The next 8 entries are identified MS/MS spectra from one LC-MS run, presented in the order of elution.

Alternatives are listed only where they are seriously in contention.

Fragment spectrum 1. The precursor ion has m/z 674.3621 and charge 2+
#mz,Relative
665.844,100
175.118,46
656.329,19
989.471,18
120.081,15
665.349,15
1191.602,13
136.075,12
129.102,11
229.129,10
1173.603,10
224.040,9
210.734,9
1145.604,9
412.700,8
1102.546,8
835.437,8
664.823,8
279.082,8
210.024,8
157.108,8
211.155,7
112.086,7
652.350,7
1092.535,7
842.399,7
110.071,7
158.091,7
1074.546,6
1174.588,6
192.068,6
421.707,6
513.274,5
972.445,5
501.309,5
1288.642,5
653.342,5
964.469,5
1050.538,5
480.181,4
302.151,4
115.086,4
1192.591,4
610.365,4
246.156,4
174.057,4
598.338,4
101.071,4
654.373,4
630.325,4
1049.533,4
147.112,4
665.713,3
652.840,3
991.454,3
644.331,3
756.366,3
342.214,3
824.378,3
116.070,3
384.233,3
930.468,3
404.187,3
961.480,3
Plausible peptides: {"RVQENQSFIAR": "near certain"}
Order not shown by the fragments: N5-S7
Peak assignments:
- precursor-17^2, 665.844
- y1, 175.118
- b8, 989.471
- F immonium, 120.081
- precursor-18^2, 665.349
- y10, 1191.602
- y2-17, 229.129
- b10, 1173.603
- a10, 1145.604
- b7-18^2, 412.700
- b9, 1102.546
- y7, 835.437
- y1-18, 157.108
- R-17 immonium, 112.086
- y9, 1092.535
- b7, 842.399
- y1-17, 158.091
- y10-17, 1174.588
- b7^2, 421.707
- b4, 513.274
- b8-17, 972.445
- y8, 964.469
- y2, 246.156
- Q immonium, 101.071
- y3-17, 342.214
- b3, 384.233
- a8, 961.480

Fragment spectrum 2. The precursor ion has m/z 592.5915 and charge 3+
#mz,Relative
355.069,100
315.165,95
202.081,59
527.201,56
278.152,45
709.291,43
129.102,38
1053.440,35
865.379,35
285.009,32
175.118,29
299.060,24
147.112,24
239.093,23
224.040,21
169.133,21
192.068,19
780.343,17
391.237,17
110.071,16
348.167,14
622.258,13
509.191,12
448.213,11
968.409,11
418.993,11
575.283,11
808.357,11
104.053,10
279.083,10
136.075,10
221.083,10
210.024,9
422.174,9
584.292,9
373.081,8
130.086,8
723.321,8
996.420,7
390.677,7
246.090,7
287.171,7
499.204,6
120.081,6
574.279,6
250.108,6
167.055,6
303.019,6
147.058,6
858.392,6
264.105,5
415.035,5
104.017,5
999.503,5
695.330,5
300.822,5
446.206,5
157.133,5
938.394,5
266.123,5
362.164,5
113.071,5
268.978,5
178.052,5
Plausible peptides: {"HGASC[+71.0371]PVGMGVSC[+71.0371]SADR": "very likely"}
Peak assignments:
- b5, 527.201
- y6, 709.291
- y10, 1053.440
- y8, 865.379
- y1, 175.118
- b8, 780.343
- H immonium, 110.071
- y5, 622.258
- b5-18, 509.191
- y4, 448.213
- b10, 968.409
- y7, 808.357
- M immonium, 104.053
- b7, 723.321
- y9, 996.420
- b8^2, 390.677
- internal-GMG, 246.090
- a5, 499.204
- b5^2, 264.105
- a7, 695.330
- b3, 266.123
- b7^2, 362.164

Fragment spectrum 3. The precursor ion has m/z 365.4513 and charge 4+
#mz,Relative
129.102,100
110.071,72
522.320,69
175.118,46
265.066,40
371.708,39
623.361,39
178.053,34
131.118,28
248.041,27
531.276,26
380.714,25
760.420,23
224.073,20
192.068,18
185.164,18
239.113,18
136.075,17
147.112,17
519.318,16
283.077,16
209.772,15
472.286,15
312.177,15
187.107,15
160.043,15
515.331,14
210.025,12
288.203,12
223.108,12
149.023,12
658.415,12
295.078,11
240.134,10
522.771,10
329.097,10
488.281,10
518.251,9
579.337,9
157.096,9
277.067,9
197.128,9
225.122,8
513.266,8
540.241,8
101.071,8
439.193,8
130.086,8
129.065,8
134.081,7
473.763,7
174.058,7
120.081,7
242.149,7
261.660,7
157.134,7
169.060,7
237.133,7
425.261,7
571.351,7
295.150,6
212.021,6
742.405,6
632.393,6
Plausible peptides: {"LQGVDSVHTPLHR": "near certain"}
Order not shown by the fragments: L1-Q2, G3-V4, S6-V7
Peak assignments:
- H immonium, 110.071
- y1, 175.118
- y6-18^2, 371.708
- y5, 623.361
- y9^2, 531.276
- y6^2, 380.714
- y6, 760.420
- y2, 312.177
- b2-17, 225.122
- b5, 513.266
- Q immonium, 101.071
- internal-DSVH, 439.193
- y8^2, 473.763
- b2, 242.149
- y4^2, 261.660
- y3, 425.261
- y2-17, 295.150
- y6-18, 742.405

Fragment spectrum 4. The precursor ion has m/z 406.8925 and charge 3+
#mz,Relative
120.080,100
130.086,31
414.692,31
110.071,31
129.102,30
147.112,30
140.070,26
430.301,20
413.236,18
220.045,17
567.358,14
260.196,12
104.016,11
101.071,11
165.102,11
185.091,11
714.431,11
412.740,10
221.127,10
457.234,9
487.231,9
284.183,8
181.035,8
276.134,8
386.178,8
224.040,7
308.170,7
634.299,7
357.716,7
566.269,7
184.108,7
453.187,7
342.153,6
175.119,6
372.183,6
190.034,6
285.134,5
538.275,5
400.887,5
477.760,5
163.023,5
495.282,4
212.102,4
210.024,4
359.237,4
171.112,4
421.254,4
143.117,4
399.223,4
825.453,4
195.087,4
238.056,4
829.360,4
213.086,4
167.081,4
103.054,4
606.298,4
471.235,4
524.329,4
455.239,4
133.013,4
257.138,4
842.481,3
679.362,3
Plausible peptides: {"QTFQFHGILK": "near certain"}
Order not shown by the fragments: Q1-T2, G7-I8
Peak assignments:
- F immonium, 120.080
- y1-17, 130.086
- b7-18^2, 414.692
- H immonium, 110.071
- y1-18, 129.102
- y1, 147.112
- y4, 430.301
- y7-17^2, 413.236
- y5, 567.358
- y2, 260.196
- a1, 101.071
- y6, 714.431
- b4-18, 487.231
- y5^2, 284.183
- internal-FQ, 276.134
- b6-18^2, 386.178
- internal-HGI, 308.170
- b5-18, 634.299
- y6^2, 357.716
- internal-FHG, 342.153
- internal-FH, 285.134
- precursor-18^3, 400.887
- y8^2, 495.282
- b2-18, 212.102
- internal-GI, 171.112
- internal-HGIL, 421.254
- internal-GI-28, 143.117
- y7-17, 825.453
- internal-HG, 195.087
- b7-17, 829.360
- b2-17, 213.086
- b8-18^2, 471.235
- internal-FHGI, 455.239
- internal-FH-28, 257.138
- y7, 842.481

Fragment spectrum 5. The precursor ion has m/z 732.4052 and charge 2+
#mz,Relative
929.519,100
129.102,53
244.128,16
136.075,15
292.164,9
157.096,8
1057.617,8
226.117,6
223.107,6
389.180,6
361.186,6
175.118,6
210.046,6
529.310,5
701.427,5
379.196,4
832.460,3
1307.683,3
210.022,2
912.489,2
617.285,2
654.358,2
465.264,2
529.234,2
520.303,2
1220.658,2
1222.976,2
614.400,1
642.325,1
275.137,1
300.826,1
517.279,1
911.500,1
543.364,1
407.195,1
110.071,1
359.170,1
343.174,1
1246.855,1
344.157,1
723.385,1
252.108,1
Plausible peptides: {"GVSYKPMSAAALLR": "near certain"}
Order not shown by the fragments: G1-V2, A10-L13
Peak assignments:
- y9, 929.519
- a2, 129.102
- b3, 244.128
- Y immonium, 136.075
- internal-YK, 292.164
- b2, 157.096
- y10, 1057.617
- b3-18, 226.117
- b4-18, 389.180
- y1, 175.118
- y10^2, 529.310
- y7, 701.427
- a4, 379.196
- y8, 832.460
- y9-17, 912.489
- y12^2, 654.358
- y9^2, 465.264
- y10-18^2, 520.303
- y6, 614.400
- b5-18, 517.279
- y9-18, 911.500
- y5, 543.364
- b4, 407.195

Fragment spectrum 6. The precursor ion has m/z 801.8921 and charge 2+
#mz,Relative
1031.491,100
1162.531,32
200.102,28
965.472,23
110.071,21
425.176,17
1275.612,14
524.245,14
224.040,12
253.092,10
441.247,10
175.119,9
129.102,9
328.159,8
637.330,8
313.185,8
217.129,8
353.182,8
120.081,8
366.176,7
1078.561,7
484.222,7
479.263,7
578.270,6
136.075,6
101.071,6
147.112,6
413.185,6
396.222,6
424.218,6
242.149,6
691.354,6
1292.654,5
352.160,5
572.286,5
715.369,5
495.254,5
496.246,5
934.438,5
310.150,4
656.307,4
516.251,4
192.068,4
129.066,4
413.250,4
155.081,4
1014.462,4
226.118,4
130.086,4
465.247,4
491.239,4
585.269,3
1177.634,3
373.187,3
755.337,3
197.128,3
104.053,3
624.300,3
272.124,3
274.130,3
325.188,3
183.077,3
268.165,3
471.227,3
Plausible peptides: {"GAAQLMPNELSGGMAR": "near certain"}
Order not shown by the fragments: G1-A2, N8-E9, G12-A15
Peak assignments:
- y10, 1031.491
- y11, 1162.531
- b3, 200.102
- y12, 1275.612
- b5, 441.247
- y1, 175.119
- b4, 328.159
- internal-AQL, 313.185
- y6, 578.270
- a2, 101.071
- b5-17, 424.218
- internal-QL, 242.149
- y7, 691.354
- b6, 572.286
- y9, 934.438
- b4-18, 310.150
- y10^2, 516.251
- b2, 129.066
- a5, 413.250
- y10-17, 1014.462
- y5, 491.239
- internal-QLM, 373.187
- M immonium, 104.053

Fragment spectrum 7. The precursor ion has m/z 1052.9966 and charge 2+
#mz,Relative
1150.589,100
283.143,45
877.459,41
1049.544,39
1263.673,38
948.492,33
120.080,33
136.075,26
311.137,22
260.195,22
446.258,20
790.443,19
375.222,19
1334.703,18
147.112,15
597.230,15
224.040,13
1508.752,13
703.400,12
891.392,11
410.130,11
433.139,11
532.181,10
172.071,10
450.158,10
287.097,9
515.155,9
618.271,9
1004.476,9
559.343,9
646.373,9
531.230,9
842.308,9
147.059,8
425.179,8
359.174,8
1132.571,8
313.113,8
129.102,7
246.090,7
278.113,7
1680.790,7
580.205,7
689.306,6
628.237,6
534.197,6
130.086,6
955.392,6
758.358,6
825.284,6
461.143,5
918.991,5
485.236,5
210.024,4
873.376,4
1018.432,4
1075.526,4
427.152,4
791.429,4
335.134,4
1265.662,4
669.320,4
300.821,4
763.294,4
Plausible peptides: {"FYNGDC[+71.0371]AITTASSGSLADIK": "very likely"}
Peak assignments:
- y12, 1150.589
- a2, 283.143
- y9, 877.459
- y11, 1049.544
- y13, 1263.673
- y10, 948.492
- F immonium, 120.080
- Y immonium, 136.075
- b2, 311.137
- y2, 260.195
- y4, 446.258
- y3, 375.222
- y14, 1334.703
- y1, 147.112
- b5, 597.230
- y15, 1508.752
- y7, 703.400
- internal-NG, 172.071
- internal-YNGD, 450.158
- internal-NGD, 287.097
- y5, 559.343
- y6, 646.373
- b7, 842.308
- b3, 425.179
- internal-C[+71.0371]AI, 359.174
- y12-18, 1132.571
- y1-18, 129.102
- internal-C[+71.0371]A, 246.090
- internal-YN, 278.113
- y17, 1680.790
- b5-17, 580.205
- y1-17, 130.086
- b8, 955.392
- b7-17, 825.284
- internal-NGDC[+71.0371], 461.143
- internal-YNG, 335.134

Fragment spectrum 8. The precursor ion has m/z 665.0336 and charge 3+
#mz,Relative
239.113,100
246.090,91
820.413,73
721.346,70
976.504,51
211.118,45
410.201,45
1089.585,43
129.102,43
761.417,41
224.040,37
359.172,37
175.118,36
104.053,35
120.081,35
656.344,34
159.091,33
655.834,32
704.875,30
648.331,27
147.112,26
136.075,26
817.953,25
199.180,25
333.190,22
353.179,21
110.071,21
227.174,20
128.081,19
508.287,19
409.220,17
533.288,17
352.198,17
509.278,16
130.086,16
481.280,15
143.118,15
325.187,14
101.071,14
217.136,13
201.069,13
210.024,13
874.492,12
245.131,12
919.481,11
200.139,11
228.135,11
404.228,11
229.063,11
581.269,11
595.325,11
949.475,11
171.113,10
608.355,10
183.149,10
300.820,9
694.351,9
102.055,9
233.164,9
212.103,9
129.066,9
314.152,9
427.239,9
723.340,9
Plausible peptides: {"MNILIIGNGGREHALAWK": "very likely"}
Order not shown by the fragments: M1-N2, G7-L15
Peak assignments:
- b2, 246.090
- y1-18, 129.102
- y14^2, 761.417
- b3, 359.172
- M immonium, 104.053
- W immonium, 159.091
- y13^2, 704.875
- y12^2, 648.331
- y1, 147.112
- y15^2, 817.953
- y2, 333.190
- H immonium, 110.071
- y1-17, 130.086
- y16^2, 874.492
- y3, 404.228
- b2-17, 229.063
- E immonium, 102.055

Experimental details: Proteins were proteolysed with trypsin. The spectra were recorded on Q Exactive HF.